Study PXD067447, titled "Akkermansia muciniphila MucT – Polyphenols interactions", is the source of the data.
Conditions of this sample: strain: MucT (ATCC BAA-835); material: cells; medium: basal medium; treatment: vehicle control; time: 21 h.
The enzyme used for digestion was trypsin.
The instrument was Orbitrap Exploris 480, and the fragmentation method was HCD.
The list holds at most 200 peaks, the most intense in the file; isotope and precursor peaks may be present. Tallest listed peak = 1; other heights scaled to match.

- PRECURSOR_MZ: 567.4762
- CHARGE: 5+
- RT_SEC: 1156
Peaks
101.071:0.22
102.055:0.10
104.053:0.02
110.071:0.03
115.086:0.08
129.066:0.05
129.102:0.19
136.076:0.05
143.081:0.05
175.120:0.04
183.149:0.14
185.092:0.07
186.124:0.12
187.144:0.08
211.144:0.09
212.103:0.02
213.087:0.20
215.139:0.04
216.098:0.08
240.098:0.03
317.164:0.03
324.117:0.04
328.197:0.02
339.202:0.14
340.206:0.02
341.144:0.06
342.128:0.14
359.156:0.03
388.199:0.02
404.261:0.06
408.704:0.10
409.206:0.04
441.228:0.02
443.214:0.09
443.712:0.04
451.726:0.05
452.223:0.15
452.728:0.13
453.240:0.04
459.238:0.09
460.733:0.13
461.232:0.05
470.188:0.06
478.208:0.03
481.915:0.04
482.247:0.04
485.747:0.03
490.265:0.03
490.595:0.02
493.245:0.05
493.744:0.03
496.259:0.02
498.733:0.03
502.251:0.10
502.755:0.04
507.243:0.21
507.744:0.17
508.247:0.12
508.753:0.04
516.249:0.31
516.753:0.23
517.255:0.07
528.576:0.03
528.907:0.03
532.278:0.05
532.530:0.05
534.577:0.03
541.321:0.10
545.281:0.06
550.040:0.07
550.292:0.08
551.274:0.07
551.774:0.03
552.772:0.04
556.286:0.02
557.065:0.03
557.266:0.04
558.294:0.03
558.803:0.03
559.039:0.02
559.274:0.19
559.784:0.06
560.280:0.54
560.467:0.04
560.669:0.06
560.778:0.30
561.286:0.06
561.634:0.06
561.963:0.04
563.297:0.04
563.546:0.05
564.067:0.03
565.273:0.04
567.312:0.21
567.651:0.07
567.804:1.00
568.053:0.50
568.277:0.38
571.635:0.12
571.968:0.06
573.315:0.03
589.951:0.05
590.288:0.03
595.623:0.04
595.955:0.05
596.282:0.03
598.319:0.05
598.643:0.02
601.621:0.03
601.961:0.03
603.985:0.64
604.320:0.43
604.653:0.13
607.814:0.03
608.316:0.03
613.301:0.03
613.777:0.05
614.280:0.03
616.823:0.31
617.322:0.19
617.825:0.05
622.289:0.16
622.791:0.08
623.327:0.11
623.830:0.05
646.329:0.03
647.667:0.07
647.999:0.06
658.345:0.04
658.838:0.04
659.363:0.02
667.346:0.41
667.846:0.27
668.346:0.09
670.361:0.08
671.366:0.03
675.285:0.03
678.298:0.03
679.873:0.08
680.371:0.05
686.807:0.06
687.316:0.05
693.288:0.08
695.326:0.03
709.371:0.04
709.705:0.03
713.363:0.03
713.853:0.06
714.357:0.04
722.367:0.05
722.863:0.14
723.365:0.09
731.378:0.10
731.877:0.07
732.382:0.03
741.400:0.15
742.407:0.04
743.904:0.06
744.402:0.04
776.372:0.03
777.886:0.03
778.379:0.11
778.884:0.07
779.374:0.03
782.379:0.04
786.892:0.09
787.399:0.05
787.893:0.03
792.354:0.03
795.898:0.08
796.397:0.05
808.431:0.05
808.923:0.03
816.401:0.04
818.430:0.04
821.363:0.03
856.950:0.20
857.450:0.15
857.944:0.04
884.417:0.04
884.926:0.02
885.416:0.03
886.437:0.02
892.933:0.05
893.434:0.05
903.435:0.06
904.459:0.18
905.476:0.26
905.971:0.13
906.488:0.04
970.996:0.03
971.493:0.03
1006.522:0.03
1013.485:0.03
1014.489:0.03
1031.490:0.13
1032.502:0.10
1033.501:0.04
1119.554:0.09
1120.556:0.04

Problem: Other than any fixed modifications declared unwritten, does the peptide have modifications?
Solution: Nope.

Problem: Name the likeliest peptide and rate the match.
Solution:
1. PLQPHNESQPDEQTLSQYAEHTRK (prob. 99%)

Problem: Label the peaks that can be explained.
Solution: 101.071 -> imm Q, 102.055 -> imm E, 110.071 -> imm H, 129.102 -> y1-H2O, 136.076 -> imm Y, 183.149 -> a2, 185.092 -> internal PD-CO, 187.144 -> internal TL-CO, 211.144 -> b2, 213.087 -> internal PD, 215.139 -> internal TL, 216.098 -> internal SQ, 324.117 -> internal PDE-H2O, 339.202 -> b3, 340.206 -> b3 iso1, 341.144 -> internal QPD, 342.128 -> internal PDE, 359.156 -> internal EQT, 404.261 -> y3, 408.704 -> b7^2+, 409.206 -> b7^2+ iso1, 443.214 -> b8-H2O^2+, 443.712 -> b8-H2O^2+ iso1, 452.223 -> b8^2+, 452.728 -> b8^2+ iso1, 470.188 -> internal QPDE, 478.208 -> internal PHNE, 507.243 -> b9-H2O^2+, 507.744 -> b9-H2O^2+ iso1, 508.247 -> b9-H2O^2+ iso2, 508.753 -> b9-H2O^2+ iso3, 516.249 -> b9^2+, 516.753 -> b9^2+ iso1, 517.255 -> b9^2+ iso2, 541.321 -> y4, 551.274 -> y9-H2O^2+, 551.774 -> y9-H2O^2+ iso1, 556.286 -> b5-NH3, 560.280 -> y9^2+, 560.778 -> y9^2+ iso1, 564.067 -> p-NH3^5+, 573.315 -> b5, 601.621 -> y15^3+, 601.961 -> y15^3+ iso1, 607.814 -> y10-H2O^2+, 608.316 -> y10-H2O^2+ iso1, 613.777 -> b11-NH3^2+, 614.280 -> b11-NH3^2+ iso1, 616.823 -> y10^2+, 617.322 -> y10^2+ iso1, 617.825 -> y10^2+ iso2, 622.289 -> b11^2+, 622.791 -> b11^2+ iso1, 658.345 -> y11-H2O^2+, 658.838 -> y11-NH3^2+, 667.346 -> y11^2+, 667.846 -> y11^2+ iso1, 668.346 -> y11^2+ iso2, 670.361 -> y5, 671.366 -> y5 iso1, 678.298 -> b12-NH3^2+, 686.807 -> b12^2+, 722.367 -> y12-H2O^2+, 722.863 -> y12-NH3^2+, 723.365 -> y12-NH3^2+ iso1, 731.378 -> y12^2+, 731.877 -> y12^2+ iso1, 732.382 -> y12^2+ iso2, 741.400 -> y6, 742.407 -> y6 iso1, 786.892 -> y13-H2O^2+, 787.399 -> y13-H2O^2+ iso1, 792.354 -> b14-H2O^2+, 795.898 -> y13^2+, 796.397 -> y13^2+ iso1, 816.401 -> b7, 892.933 -> y15-H2O^2+, 893.434 -> y15-H2O^2+ iso1, 903.435 -> b8, 904.459 -> y7, 1013.485 -> b9-H2O, 1014.489 -> b9-H2O iso1, 1031.490 -> b9, 1032.502 -> b9 iso1, 1033.501 -> b9 iso2, 1119.554 -> y9, 1120.556 -> y9 iso1